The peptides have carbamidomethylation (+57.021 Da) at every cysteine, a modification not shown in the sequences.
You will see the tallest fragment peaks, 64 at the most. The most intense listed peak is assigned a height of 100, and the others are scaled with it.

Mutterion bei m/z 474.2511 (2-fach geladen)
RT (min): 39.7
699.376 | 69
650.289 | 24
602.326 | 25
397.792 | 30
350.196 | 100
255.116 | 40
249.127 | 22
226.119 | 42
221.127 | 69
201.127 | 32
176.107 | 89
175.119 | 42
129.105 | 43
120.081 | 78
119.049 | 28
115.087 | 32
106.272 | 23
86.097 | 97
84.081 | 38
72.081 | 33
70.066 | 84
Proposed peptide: FTPQELGR
Match probability: 90%
PTMs: none; Formula: C42H66N12O13; Precursor mass error: +0.4 ppm; Neutral mass: 946.488 Da; Residues whose order the peaks leave open: F1-T2, Q4-G7
Fragment assignments:
70.066	imm. P
86.097	imm. L/I
120.081	imm. F
175.119	y1+
221.127	a2+
226.119	PQ internal
249.127	b2+
350.196	y6++
602.326	y5+
699.376	y6+

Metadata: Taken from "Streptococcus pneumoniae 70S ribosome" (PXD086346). The sample derives from Streptococcus pneumoniae TIGR4. Experimental condition: strain: TIGR4; material: purified 70S ribosome; genotype: wild type; extract: in-gel trypsin digest, three gel slices. The protein sample was treated with trypsin for digestion. The measurements were made on Q Exactive HF.